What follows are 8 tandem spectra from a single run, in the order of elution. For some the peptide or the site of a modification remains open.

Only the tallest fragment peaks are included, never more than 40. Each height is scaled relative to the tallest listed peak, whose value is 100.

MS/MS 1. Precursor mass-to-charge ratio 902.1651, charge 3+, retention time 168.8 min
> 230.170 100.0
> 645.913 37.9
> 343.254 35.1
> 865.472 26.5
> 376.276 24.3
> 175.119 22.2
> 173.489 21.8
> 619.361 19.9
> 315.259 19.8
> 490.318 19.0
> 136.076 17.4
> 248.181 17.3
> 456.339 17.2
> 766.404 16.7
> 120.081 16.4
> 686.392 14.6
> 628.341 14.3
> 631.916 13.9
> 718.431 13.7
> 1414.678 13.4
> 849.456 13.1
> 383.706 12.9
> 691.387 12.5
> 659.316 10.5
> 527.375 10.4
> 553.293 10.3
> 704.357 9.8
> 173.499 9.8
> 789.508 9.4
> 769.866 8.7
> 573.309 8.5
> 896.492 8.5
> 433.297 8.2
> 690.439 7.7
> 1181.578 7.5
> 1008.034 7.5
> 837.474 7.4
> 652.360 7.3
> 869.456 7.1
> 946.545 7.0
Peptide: [+229.1629]-IIAYVSGK[+229.1629]PPPTVTWSMNER (90%)
Ion assignments:
> 230.170 100.0 = whole tag
> 645.913 37.9 = b8²⁺
> 343.254 35.1 = b1
> 865.472 26.5 = unknown
> 376.276 24.3 = unknown
> 175.119 22.2 = y1
> 173.489 21.8 = unknown
> 619.361 19.9 = unknown
> 315.259 19.8 = a1
> 490.318 19.0 = unknown
> 136.076 17.4 = imm Y
> 248.181 17.3 = unknown
> 456.339 17.2 = b2
> 766.404 16.7 = unknown
> 120.081 16.4 = unknown
> 686.392 14.6 = unknown
> 628.341 14.3 = unknown
> 631.916 13.9 = unknown
> 718.431 13.7 = unknown
> 1414.678 13.4 = y12
> 849.456 13.1 = unknown
> 383.706 12.9 = unknown
> 691.387 12.5 = unknown
> 659.316 10.5 = y11²⁺
> 527.375 10.4 = b3
> 553.293 10.3 = unknown
> 704.357 9.8 = unknown
> 173.499 9.8 = unknown
> 789.508 9.4 = b5
> 769.866 8.7 = unknown
> 573.309 8.5 = unknown
> 896.492 8.5 = prec-NH3³⁺
> 433.297 8.2 = unknown
> 690.439 7.7 = b4
> 1181.578 7.5 = unknown
> 1008.034 7.5 = y16²⁺
> 837.474 7.4 = unknown
> 652.360 7.3 = unknown
> 869.456 7.1 = unknown
> 946.545 7.0 = unknown

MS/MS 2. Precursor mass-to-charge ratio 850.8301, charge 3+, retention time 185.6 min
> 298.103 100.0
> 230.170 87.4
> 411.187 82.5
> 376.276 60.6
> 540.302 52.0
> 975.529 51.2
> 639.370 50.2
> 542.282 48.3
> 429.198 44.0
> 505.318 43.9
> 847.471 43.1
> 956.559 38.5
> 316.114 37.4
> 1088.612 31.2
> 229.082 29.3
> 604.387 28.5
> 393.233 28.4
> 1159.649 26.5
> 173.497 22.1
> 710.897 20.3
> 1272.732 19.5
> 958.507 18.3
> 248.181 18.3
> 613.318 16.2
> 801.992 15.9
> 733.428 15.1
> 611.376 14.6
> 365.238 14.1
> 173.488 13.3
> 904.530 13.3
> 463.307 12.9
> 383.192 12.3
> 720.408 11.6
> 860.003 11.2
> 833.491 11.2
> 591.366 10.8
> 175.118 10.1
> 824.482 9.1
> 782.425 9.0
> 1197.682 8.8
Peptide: [+229.1629]-YFVPPDK[+229.1629]DLLALEQSK[+229.1629] (99%)
Ion assignments:
> 298.103 100.0 = unknown
> 230.170 87.4 = whole tag
> 411.187 82.5 = unknown
> 376.276 60.6 = y1
> 540.302 52.0 = b2
> 975.529 51.2 = unknown
> 639.370 50.2 = b3
> 542.282 48.3 = unknown
> 429.198 44.0 = unknown
> 505.318 43.9 = unknown
> 847.471 43.1 = unknown
> 956.559 38.5 = y13²⁺
> 316.114 37.4 = unknown
> 1088.612 31.2 = unknown
> 229.082 29.3 = unknown
> 604.387 28.5 = unknown
> 393.233 28.4 = b1
> 1159.649 26.5 = unknown
> 173.497 22.1 = unknown
> 710.897 20.3 = b8²⁺
> 1272.732 19.5 = unknown
> 958.507 18.3 = unknown
> 248.181 18.3 = unknown
> 613.318 16.2 = unknown
> 801.992 15.9 = y10²⁺
> 733.428 15.1 = unknown
> 611.376 14.6 = a3
> 365.238 14.1 = a1
> 173.488 13.3 = unknown
> 904.530 13.3 = y6
> 463.307 12.9 = y2
> 383.192 12.3 = unknown
> 720.408 11.6 = y4
> 860.003 11.2 = unknown
> 833.491 11.2 = unknown
> 591.366 10.8 = y3
> 175.118 10.1 = unknown
> 824.482 9.1 = unknown
> 782.425 9.0 = int(PPDK[+229.1629]D)
> 1197.682 8.8 = unknown

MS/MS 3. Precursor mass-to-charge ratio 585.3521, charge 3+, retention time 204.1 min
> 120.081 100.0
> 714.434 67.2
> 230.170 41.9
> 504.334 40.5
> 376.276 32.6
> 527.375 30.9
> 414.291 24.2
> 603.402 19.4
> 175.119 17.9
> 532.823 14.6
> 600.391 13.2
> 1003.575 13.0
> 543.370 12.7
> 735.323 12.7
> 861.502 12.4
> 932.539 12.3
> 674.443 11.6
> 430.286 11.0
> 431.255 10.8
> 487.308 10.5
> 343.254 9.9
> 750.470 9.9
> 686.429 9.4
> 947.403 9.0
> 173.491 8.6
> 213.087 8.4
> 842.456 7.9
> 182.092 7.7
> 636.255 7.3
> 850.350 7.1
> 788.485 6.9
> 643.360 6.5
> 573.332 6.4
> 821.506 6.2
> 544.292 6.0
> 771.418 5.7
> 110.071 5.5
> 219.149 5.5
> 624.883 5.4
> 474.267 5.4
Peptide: [+229.1629]-QEGVQALILVGLER (90%)
Ion assignments:
> 120.081 100.0 = unknown
> 714.434 67.2 = unknown
> 230.170 41.9 = whole tag
> 504.334 40.5 = unknown
> 376.276 32.6 = unknown
> 527.375 30.9 = unknown
> 414.291 24.2 = unknown
> 603.402 19.4 = unknown
> 175.119 17.9 = y1
> 532.823 14.6 = unknown
> 600.391 13.2 = unknown
> 1003.575 13.0 = unknown
> 543.370 12.7 = unknown
> 735.323 12.7 = unknown
> 861.502 12.4 = unknown
> 932.539 12.3 = unknown
> 674.443 11.6 = unknown
> 430.286 11.0 = unknown
> 431.255 10.8 = unknown
> 487.308 10.5 = unknown
> 343.254 9.9 = unknown
> 750.470 9.9 = unknown
> 686.429 9.4 = unknown
> 947.403 9.0 = unknown
> 173.491 8.6 = unknown
> 213.087 8.4 = unknown
> 842.456 7.9 = b6
> 182.092 7.7 = unknown
> 636.255 7.3 = unknown
> 850.350 7.1 = unknown
> 788.485 6.9 = unknown
> 643.360 6.5 = b4
> 573.332 6.4 = y5
> 821.506 6.2 = unknown
> 544.292 6.0 = b3
> 771.418 5.7 = b5
> 110.071 5.5 = unknown
> 219.149 5.5 = unknown
> 624.883 5.4 = unknown
> 474.267 5.4 = y4
Probably co-isolated: [+229.1629]-TVLGNFAAFVQK[+229.1629], charge 3, m/z 585.02; its peaks: y1 376.276, b2 430.286, y2 504.334, b3 543.370, b4 600.391, y3 603.402, b5 714.434, y4 750.470, y5 821.506, b6 861.502, b7 932.539, b8 1003.575

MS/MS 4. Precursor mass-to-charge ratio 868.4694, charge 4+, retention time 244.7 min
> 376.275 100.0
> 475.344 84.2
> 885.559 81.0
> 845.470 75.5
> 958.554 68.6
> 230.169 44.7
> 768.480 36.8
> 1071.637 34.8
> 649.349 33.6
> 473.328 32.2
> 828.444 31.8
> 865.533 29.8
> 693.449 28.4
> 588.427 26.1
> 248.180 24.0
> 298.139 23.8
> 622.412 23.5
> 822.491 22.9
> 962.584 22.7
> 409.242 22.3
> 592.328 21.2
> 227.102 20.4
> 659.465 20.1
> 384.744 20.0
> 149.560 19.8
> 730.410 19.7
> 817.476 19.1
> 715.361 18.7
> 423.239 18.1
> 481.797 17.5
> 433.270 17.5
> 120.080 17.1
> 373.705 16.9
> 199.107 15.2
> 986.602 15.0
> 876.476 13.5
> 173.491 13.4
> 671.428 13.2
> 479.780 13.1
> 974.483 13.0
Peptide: [+229.1629]-SFQGPVLIGSSQGGVNIEDVAAETPEAIVK[+229.1629] (90%)
Ion assignments:
> 376.275 100.0 = y1
> 475.344 84.2 = y2
> 885.559 81.0 = y6
> 845.470 75.5 = b6
> 958.554 68.6 = b7
> 230.169 44.7 = whole tag
> 768.480 36.8 = unknown
> 1071.637 34.8 = b8
> 649.349 33.6 = b4
> 473.328 32.2 = unknown
> 828.444 31.8 = b6-NH3
> 865.533 29.8 = unknown
> 693.449 28.4 = unknown
> 588.427 26.1 = y3
> 248.180 24.0 = unknown
> 298.139 23.8 = int(PEA)
> 622.412 23.5 = unknown
> 822.491 22.9 = unknown
> 962.584 22.7 = unknown
> 409.242 22.3 = unknown
> 592.328 21.2 = b3
> 227.102 20.4 = int(PE)
> 659.465 20.1 = y4
> 384.744 20.0 = unknown
> 149.560 19.8 = unknown
> 730.410 19.7 = unknown
> 817.476 19.1 = a6
> 715.361 18.7 = unknown
> 423.239 18.1 = unknown
> 481.797 17.5 = unknown
> 433.270 17.5 = unknown
> 120.080 17.1 = imm F
> 373.705 16.9 = unknown
> 199.107 15.2 = int(TP)
> 986.602 15.0 = y7
> 876.476 13.5 = unknown
> 173.491 13.4 = unknown
> 671.428 13.2 = unknown
> 479.780 13.1 = unknown
> 974.483 13.0 = unknown
Probably co-isolated: [+229.1629]-LMAGQEDSNGC[+57.0215]INYEAFVK[+229.1629], charge 3, m/z 868.76; its peaks: y3 622.412, y4 693.449, b5 730.410, y5 822.491, b7 974.483

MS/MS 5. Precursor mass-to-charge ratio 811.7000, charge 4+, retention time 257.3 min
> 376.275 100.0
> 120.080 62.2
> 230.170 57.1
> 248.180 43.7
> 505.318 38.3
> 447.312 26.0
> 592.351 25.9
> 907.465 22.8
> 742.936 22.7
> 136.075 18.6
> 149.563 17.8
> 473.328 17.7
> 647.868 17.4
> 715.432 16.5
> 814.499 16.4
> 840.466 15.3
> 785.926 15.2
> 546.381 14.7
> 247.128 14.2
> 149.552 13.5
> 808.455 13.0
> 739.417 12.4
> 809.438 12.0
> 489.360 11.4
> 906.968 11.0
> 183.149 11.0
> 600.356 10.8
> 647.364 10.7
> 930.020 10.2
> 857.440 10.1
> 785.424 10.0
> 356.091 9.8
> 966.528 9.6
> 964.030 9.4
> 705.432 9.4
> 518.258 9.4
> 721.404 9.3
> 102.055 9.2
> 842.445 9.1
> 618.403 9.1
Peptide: [+229.1629]-VVWTVFQEPIQLHENQILTFSEK[+229.1629] (90%)
Ion assignments:
> 376.275 100.0 = y1
> 120.080 62.2 = imm F
> 230.170 57.1 = whole tag
> 248.180 43.7 = unknown
> 505.318 38.3 = y2
> 447.312 26.0 = unknown
> 592.351 25.9 = y3
> 907.465 22.8 = unknown
> 742.936 22.7 = unknown
> 136.075 18.6 = unknown
> 149.563 17.8 = unknown
> 473.328 17.7 = unknown
> 647.868 17.4 = unknown
> 715.432 16.5 = b4
> 814.499 16.4 = b5
> 840.466 15.3 = y5
> 785.926 15.2 = unknown
> 546.381 14.7 = unknown
> 247.128 14.2 = unknown
> 149.552 13.5 = unknown
> 808.455 13.0 = unknown
> 739.417 12.4 = y4
> 809.438 12.0 = unknown
> 489.360 11.4 = unknown
> 906.968 11.0 = unknown
> 183.149 11.0 = unknown
> 600.356 10.8 = unknown
> 647.364 10.7 = unknown
> 930.020 10.2 = unknown
> 857.440 10.1 = unknown
> 785.424 10.0 = unknown
> 356.091 9.8 = unknown
> 966.528 9.6 = unknown
> 964.030 9.4 = unknown
> 705.432 9.4 = unknown
> 518.258 9.4 = unknown
> 721.404 9.3 = y4-H2O
> 102.055 9.2 = imm E
> 842.445 9.1 = unknown
> 618.403 9.1 = unknown

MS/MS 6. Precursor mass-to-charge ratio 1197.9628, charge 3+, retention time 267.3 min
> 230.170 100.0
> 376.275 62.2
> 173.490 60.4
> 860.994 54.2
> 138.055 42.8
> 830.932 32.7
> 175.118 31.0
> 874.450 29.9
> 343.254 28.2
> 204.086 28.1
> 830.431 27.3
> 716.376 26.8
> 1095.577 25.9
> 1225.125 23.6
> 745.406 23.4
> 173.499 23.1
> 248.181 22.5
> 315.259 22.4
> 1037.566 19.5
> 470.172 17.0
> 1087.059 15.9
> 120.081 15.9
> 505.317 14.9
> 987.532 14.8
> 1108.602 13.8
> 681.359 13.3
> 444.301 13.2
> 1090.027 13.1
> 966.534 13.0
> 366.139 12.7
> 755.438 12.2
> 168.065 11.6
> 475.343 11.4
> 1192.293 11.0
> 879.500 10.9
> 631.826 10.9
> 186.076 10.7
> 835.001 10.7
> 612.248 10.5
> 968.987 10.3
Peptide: [+229.1629]-ITWDELASSGLPPC[+57.0215]DAAVNLAGENILNPLRR (90%)
Ion assignments:
> 230.170 100.0 = whole tag
> 376.275 62.2 = unknown
> 173.490 60.4 = unknown
> 860.994 54.2 = y16²⁺
> 138.055 42.8 = unknown
> 830.932 32.7 = unknown
> 175.118 31.0 = y1
> 874.450 29.9 = b5
> 343.254 28.2 = b1
> 204.086 28.1 = unknown
> 830.431 27.3 = unknown
> 716.376 26.8 = unknown
> 1095.577 25.9 = y20²⁺
> 1225.125 23.6 = unknown
> 745.406 23.4 = b4
> 173.499 23.1 = unknown
> 248.181 22.5 = unknown
> 315.259 22.4 = a1
> 1037.566 19.5 = unknown
> 470.172 17.0 = int(PPC[+57.0215]D)
> 1087.059 15.9 = y20-NH3²⁺
> 120.081 15.9 = unknown
> 505.317 14.9 = unknown
> 987.532 14.8 = b6
> 1108.602 13.8 = unknown
> 681.359 13.3 = unknown
> 444.301 13.2 = b2
> 1090.027 13.1 = unknown
> 966.534 13.0 = unknown
> 366.139 12.7 = unknown
> 755.438 12.2 = unknown
> 168.065 11.6 = unknown
> 475.343 11.4 = unknown
> 1192.293 11.0 = prec-NH3³⁺
> 879.500 10.9 = unknown
> 631.826 10.9 = unknown
> 186.076 10.7 = unknown
> 835.001 10.7 = unknown
> 612.248 10.5 = int(PPC[+57.0215]DAA)
> 968.987 10.3 = unknown

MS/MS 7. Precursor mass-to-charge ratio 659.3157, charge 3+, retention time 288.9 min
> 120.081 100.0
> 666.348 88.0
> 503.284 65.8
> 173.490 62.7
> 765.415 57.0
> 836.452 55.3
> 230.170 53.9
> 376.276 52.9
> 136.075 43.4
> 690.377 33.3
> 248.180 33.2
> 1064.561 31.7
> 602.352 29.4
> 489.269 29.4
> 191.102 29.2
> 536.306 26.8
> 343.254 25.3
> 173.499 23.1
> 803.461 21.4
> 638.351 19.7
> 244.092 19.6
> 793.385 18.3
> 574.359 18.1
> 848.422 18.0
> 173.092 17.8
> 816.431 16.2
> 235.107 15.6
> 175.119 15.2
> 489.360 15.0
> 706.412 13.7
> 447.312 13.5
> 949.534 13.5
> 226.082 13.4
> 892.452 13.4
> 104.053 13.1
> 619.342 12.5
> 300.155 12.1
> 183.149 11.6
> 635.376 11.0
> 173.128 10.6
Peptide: no confident match
Several fragments fit a peptide of similar m/z: [+229.1629]-FGANAILGVSLAVC[+57.0215]K[+229.1629], charge 3, m/z 660.06; its peaks: y1 376.276, y2 536.306, b4 619.342, y3 635.376, b5 690.377, y4 706.412, b6 803.461

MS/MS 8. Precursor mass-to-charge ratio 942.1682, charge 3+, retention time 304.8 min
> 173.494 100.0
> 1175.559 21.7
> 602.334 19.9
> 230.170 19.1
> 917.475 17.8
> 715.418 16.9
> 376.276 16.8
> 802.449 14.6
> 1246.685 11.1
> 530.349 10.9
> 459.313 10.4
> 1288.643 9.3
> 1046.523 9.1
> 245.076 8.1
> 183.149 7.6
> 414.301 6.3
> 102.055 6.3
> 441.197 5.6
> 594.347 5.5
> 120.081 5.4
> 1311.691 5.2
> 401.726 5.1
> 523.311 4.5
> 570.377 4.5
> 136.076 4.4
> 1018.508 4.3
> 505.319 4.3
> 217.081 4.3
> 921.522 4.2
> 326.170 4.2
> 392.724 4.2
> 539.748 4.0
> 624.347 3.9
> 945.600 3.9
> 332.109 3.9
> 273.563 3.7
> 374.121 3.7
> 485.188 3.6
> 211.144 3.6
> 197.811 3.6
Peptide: [+229.1629]-SLGDISDEELLLPIDDYLAM[+15.9949]K[+229.1629] (99%)
Ion assignments:
> 173.494 100.0 = unknown
> 1175.559 21.7 = b9
> 602.334 19.9 = b4
> 230.170 19.1 = whole tag
> 917.475 17.8 = b7
> 715.418 16.9 = b5
> 376.276 16.8 = y1
> 802.449 14.6 = b6
> 1246.685 11.1 = y9-CH4SO
> 530.349 10.9 = y3-CH4SO
> 459.313 10.4 = a3
> 1288.643 9.3 = b10
> 1046.523 9.1 = b8
> 245.076 8.1 = unknown
> 183.149 7.6 = unknown
> 414.301 6.3 = unknown
> 102.055 6.3 = imm E
> 441.197 5.6 = int(PIDD)
> 594.347 5.5 = y3
> 120.081 5.4 = unknown
> 1311.691 5.2 = unknown
> 401.726 5.1 = unknown
> 523.311 4.5 = y2
> 570.377 4.5 = unknown
> 136.076 4.4 = imm Y
> 1018.508 4.3 = unknown
> 505.319 4.3 = unknown
> 217.081 4.3 = unknown
> 921.522 4.2 = y6-CH4SO
> 326.170 4.2 = int(PID)
> 392.724 4.2 = unknown
> 539.748 4.0 = unknown
> 624.347 3.9 = unknown
> 945.600 3.9 = unknown
> 332.109 3.9 = int(SDE)
> 273.563 3.7 = unknown
> 374.121 3.7 = int(DEE)
> 485.188 3.6 = unknown
> 211.144 3.6 = unknown
> 197.811 3.6 = unknown

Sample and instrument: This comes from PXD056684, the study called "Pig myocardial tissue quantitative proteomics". Material from Sus scrofa domesticus was analysed. The sample: strain: Large White; material: myocardial tissue. The protease used was trypsin. Instrument and fragmentation method: Orbitrap Fusion, HCD.